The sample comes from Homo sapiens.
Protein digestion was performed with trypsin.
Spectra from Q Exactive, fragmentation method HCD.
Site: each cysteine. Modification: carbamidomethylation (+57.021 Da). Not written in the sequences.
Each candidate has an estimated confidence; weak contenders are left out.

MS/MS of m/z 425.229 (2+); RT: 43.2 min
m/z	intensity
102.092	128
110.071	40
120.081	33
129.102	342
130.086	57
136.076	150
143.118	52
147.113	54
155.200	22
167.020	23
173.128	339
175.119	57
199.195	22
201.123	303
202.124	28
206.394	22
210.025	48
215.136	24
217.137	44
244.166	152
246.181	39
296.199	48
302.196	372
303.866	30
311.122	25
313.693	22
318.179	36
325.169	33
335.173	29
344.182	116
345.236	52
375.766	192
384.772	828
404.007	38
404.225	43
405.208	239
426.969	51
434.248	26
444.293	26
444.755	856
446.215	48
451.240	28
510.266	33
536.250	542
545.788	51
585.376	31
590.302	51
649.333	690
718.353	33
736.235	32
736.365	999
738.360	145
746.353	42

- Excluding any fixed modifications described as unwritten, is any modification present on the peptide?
  No reportable modification.

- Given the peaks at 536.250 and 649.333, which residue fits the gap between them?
  The spacing of 113.083 matches leucine or isoleucine (L/I), whose residue mass is 113.084.

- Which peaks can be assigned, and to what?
  y1 175.12, y3 405.21, y4 536.25, y5 649.33, y5(2+) 325.17, y6 736.37, b2 201.12, y6-18 718.35, b3-18 296.20, a2 173.13, b2+i 202.12

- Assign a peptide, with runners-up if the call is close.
  ISIMTER
Estimated probability: 99%
Alternatives: none found

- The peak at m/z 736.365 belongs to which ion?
  m/z 736.365 is labelled y6, which refers to the last 6 residues (SIMTER), charge 1+.

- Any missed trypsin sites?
  The peptide contains none.

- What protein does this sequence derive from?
  Annexin A2 (ANXA2, P07355), residues 214 to 220; number of other genes with the same peptide: 1.

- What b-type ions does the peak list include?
  b2.